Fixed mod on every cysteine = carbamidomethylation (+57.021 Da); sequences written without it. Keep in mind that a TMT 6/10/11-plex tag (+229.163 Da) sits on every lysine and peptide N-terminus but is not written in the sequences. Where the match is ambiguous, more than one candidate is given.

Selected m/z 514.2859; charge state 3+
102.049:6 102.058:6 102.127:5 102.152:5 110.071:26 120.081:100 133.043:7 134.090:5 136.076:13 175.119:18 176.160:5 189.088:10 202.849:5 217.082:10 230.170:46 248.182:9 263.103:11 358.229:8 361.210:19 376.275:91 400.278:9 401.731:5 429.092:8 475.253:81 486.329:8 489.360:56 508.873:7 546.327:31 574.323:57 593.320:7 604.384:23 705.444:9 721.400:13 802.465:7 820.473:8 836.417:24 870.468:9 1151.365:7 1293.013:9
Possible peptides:
* MNVFDTDLK, very strong, 99%
Modified residues: only the fixed ones
Cleavages seen: 8 of 8
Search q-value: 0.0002
Measured neutral mass: 1539.836 Da
Annotation: 120.081 = F immonium; 189.088 = int. DT-CO; 217.082 = int. DT; 230.170 = whole tag; 263.103 = int. FD; 361.210 = b1; 376.275 = y1; 401.731 = y5-H2O^2; 475.253 = b2; 489.360 = y2; 546.327 = a3; 574.323 = b3; 604.384 = y3; 705.444 = y4; 721.400 = b4; 820.473 = y5; 836.417 = b5

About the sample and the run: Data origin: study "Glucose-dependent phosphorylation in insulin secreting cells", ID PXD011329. The sample was prepared from Rattus norvegicus. Sample details: strain: INS-1E; material: cell lysate; medium: Krebs-Ringer bicarbonate HEPES buffer; multiplexed conditions: high glucose 16.7 mM and low glucose 2.5 mM at 5, 30 and 60 min. For digestion, trypsin was used. Spectra from LTQ Orbitrap Elite.